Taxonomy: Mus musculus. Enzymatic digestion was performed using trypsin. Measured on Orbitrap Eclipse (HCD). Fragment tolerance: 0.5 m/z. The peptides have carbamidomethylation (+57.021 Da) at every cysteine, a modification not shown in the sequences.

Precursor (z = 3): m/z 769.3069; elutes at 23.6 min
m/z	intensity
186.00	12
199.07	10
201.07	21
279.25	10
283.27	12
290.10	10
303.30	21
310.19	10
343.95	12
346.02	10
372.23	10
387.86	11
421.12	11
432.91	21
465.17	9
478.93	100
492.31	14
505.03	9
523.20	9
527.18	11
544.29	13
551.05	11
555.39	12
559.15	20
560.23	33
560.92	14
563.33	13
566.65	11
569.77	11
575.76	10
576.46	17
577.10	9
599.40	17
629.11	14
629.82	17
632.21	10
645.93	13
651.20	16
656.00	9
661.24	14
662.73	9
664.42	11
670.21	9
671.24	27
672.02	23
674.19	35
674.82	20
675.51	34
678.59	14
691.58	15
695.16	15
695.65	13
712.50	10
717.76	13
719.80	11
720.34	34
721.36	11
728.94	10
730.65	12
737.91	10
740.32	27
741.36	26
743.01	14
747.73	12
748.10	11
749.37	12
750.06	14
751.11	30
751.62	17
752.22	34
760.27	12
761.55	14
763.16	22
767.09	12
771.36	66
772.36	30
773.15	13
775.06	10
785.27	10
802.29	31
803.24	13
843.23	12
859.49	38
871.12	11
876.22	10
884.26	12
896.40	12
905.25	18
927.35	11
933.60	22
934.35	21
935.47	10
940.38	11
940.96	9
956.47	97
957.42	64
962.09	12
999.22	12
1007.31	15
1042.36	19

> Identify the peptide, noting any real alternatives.
AEPMDTDDNSNCPGQNEQQR
Probability correct: 99%

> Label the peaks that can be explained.
- 201.07: b2
- 303.30: y2
- 478.93: y8^2
- 544.29: b5
- 560.23: y4
- 674.19: y5
- 675.51: b12^2
- 760.27: b7
- 802.29: y6
- 803.24: y6 iso1
- 859.49: y7
- 956.47: y8
- 957.42: y8 iso1

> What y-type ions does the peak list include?
y2, y4, y5, y6, y7 and y8.

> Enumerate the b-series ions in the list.
b2, b5, b7 and b12.

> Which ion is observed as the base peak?
The peak at m/z 478.93 belongs to y8^2, i.e. the last 8 residues (PGQNEQQR), charge 2+.

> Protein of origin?
Mediator of RNA polymerase II transcription subunit 7 (Med7, Q9CZB6), residues 186 to 205.